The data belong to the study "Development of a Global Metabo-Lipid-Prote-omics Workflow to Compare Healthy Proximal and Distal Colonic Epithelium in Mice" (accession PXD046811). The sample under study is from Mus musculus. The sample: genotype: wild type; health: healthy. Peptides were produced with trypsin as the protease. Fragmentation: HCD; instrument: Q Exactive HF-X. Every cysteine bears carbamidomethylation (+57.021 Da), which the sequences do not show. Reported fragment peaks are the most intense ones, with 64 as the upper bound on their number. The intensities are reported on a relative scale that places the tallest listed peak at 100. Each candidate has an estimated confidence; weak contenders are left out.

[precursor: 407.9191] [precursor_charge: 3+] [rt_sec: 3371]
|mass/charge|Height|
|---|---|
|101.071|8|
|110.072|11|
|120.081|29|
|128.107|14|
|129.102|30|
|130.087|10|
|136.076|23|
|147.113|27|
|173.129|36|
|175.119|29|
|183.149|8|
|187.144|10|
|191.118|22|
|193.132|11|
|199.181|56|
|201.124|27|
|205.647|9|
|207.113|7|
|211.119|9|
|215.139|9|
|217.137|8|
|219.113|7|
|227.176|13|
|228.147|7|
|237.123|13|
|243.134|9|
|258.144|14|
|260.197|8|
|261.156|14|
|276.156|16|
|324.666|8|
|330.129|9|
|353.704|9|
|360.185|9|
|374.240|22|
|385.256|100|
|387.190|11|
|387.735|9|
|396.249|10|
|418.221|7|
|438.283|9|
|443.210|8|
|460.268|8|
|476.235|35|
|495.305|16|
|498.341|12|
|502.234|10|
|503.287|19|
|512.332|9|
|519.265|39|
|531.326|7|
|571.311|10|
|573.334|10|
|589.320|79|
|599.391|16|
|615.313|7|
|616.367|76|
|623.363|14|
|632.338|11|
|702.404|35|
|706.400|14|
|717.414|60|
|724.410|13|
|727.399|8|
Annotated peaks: y1 +R = 175.119, y3 +PL = 385.256, y3++ = 193.132, y4 +L = 498.341, y5 +T = 599.391, b2 +AR = 228.147, b4 +PL = 438.283, b5 +G = 495.305, b6 +Q = 623.363, b7 +T = 724.410, b2-NH3 = 211.119, b7-H2O = 706.400, b7-H2O++ = 353.704, Q immonium = 101.071
Leading candidate: ARPLGQTLPLR (99%)
Molecular formula: C54H96N18O14
Calculated mass: 1220.7353 Da
Matched intensity: 22%
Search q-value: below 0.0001
Species: Mus musculus
Observed mass: 1220.735 Da
Residues whose order the peaks leave open: A1-R2, P3-L4, P9-L10